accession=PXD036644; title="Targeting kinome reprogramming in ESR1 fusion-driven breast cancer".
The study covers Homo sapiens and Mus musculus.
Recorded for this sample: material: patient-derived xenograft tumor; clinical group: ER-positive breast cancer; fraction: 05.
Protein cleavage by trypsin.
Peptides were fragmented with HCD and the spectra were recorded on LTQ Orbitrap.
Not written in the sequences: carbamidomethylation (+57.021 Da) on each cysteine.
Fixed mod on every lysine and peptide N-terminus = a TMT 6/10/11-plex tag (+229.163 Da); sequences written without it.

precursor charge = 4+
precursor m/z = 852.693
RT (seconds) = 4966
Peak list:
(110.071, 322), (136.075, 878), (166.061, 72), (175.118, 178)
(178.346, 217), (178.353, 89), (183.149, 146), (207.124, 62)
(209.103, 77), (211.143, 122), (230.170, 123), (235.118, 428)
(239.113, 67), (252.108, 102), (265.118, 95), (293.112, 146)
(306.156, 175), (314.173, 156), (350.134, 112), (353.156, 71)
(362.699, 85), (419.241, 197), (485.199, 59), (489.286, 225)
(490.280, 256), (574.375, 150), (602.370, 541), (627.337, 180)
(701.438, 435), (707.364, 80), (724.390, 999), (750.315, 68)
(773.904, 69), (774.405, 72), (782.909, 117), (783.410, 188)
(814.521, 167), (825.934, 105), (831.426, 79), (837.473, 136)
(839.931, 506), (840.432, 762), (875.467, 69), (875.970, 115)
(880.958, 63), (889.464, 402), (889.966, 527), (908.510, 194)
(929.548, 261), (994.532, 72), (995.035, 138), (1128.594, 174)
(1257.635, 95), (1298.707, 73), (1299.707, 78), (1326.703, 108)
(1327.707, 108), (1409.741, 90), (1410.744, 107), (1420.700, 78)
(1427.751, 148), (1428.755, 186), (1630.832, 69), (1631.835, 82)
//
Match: TTGIVLDSGD(-18.01)GVTHNVPIYEGYALPHAIMR - 65% / TTGIVLDS(-18.01)GDGVTHNVPIYEGYALPHAIMR - 10% / TTGIVLDSGDGVT(-18.01)HNVPIYEGYALPHAIMR - 5%
The peaks do not settle the modification site.
Matched peaks (best match): Imm-H = 110.071, Imm-Y = 136.075, y1 = 175.118, int PI-28 = 183.149, int PH-28 = 207.124, int HA = 209.103, int PI = 211.143, cleaved tag = 230.170, int PH = 235.118, int TH = 239.113, int HN = 252.108, int YE-28 = 265.118, int YE = 293.112, y2 = 306.156, y5^2 = 314.173, int YEG = 350.134, int THN = 353.156, y6^2 = 362.699, y3 = 419.241, b3 = 489.286, y4 = 490.280, a4 = 574.375, b4 = 602.370, y5 = 627.337, b5 = 701.438, y6-17 = 707.364, y6 = 724.390, b14-18^2 = 773.904, b14-18^2+i = 774.405, b14^2 = 782.909, b14^2+i = 783.410, b6 = 814.521, y7 = 837.473, b15^2 = 839.931, b15^2+i = 840.432, b16-17^2 = 880.958, b16^2 = 889.464, b16^2+i = 889.966, y8 = 908.510, b7 = 929.548, b18^2 = 994.532, b18^2+i = 995.035, y10 = 1128.594, y11 = 1257.635, a12 = 1298.707, a12+i = 1299.707, b12 = 1326.703, b12+i = 1327.707, b13-18 = 1409.741, b13-18+i = 1410.744, y12 = 1420.700, b13 = 1427.751, b13+i = 1428.755, y14 = 1630.832, y14+i = 1631.835